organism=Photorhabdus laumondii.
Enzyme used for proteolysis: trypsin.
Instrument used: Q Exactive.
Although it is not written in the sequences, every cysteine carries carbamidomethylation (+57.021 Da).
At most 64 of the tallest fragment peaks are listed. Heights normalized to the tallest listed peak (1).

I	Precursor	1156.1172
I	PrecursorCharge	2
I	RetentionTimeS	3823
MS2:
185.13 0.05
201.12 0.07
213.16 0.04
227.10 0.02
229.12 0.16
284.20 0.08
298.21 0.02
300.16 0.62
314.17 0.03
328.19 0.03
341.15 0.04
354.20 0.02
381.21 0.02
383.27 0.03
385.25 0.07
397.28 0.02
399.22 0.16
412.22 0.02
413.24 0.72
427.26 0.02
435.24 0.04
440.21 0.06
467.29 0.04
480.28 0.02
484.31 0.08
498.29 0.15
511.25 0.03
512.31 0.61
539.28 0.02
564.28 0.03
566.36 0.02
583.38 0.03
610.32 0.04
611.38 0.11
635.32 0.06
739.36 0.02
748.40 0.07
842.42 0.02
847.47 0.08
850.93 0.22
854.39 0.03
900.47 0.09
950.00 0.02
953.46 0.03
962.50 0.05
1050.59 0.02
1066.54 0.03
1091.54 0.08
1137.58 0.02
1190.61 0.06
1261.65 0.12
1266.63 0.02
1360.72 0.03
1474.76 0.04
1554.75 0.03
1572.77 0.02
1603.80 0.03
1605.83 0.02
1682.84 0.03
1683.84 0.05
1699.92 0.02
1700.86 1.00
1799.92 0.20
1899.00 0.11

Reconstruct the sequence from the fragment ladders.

The 2+ precursor ion, m/z 1156.1172, has neutral mass 2310.220 Da.

Here is the y series, read from the C-terminus and starting from water plus a proton (19.018):
y? 435.24: +416.22 = a gap (residues unknown)
y? 564.28: +129.04 = E
y? 635.32: +71.04 = A
y? 748.40: +113.08 = L/I
y? 847.47: +99.07 = V
y? 962.50: +115.03 = D
y? 1091.54: +129.04 = E
y? 1190.61: +99.07 = V
y? 1261.65: +71.04 = A
y? 1360.72: +99.07 = V
y? 1474.76: +114.04 = N
y? 1603.80: +129.04 = E
y? 1700.86: +97.06 = P
y? 1799.92: +99.06 = V
y? 1899.00: +99.08 = V
From the final y ion to the whole peptide (MH+): 412.23 = a gap (residues unknown)

b ladder, starting at 1.007 for a proton, read from the N-terminus:
b2 229.12: +228.11 = a gap that could be D + L/I, or E + V, or M + P
b3 300.16: +71.04 = A
b4 413.24: +113.08 = L/I
b5 512.31: +99.07 = V
b6 611.38: +99.07 = V
b? 1050.59: +439.21 = a gap (residues unknown)

Together the steps give [228.11 Da]ALVVPENVAVEDVLAE[416.22 Da], with each open stretch written as its mass. Read L as L or I.

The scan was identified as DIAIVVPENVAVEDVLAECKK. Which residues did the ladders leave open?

Gap 228.11 -> DI (228.111)
Gap 416.22 -> C(cam)KK (416.221)
The whole peptide comes to 2310.214 Da, against 2310.220 measured.

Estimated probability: 99%
Annotated peaks:
185.13: int(IA)
201.12: a2
213.16: int(IV)
227.10: int(PE)
229.12: b2
284.20: int(AIV)
298.21: int(IAI)
300.16: b3
314.17: int(LAE)
328.19: int(DVL)
341.15: int(PEN)
383.27: int(AIVV)
385.25: a4
397.28: int(IAIV)
399.22: int(VAVE)
413.24: b4
435.24: y3
440.21: int(VPEN)
484.31: a5
511.25: int(PENVA)
512.31: b5
564.28: y4
583.38: a6
610.32: int(PENVAV)
611.38: b6
635.32: y5
748.40: y6
842.42: y15-NH3^2
847.47: y7
850.93: y15^2
900.47: y16^2
950.00: y17^2
962.50: y8
1050.59: b10
1091.54: y9
1190.61: y10
1261.65: y11
1360.72: y12
1474.76: y13
1603.80: y14
1682.84: y15-H2O
1683.84: y15-NH3
1700.86: y15
1799.92: y16
1899.00: y17